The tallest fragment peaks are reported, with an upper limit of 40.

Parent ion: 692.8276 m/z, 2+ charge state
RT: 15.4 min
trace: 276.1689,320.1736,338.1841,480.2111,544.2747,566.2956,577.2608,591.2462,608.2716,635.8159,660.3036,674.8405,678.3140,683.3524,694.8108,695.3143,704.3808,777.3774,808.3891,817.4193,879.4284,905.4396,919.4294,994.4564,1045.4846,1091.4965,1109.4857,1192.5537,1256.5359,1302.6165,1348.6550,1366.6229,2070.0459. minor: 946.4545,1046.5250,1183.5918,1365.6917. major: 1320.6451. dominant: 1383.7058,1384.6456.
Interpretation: KFDDATVQADM[Oxidation]K
Est. probability: 85%
Close rivals: none found
Elemental formula: C58H93N15O22S
Error: +4.8 ppm
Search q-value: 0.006
Precursor neutral mass: 1383.641 Da
Residues whose order the peaks leave open: A9-D10, M11-K12
Fragment assignments:
- 480.21: y4
- 608.27: y5
- 808.39: y7
- 879.43: y8
- 994.46: y9
- 1109.49: y10
- 1256.54: y11
- 276.17: b2
- 577.26: b5
- 678.31: b6
- 777.38: b7
- 905.44: b8
- 1091.50: b10
- 544.27: y5-CH4SO
- 591.25: y5-NH3
- 1045.48: y10-CH4SO
- 1192.55: y11-CH4SO
- 660.30: b6-H2O
- 1384.65: precursor

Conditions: The sample was prepared from Adineta vaga. Conditions of this sample: material: whole animal soluble protein extract. Peptides were generated by digestion with trypsin. The experiment used timsTOF Pro as its mass spectrometer.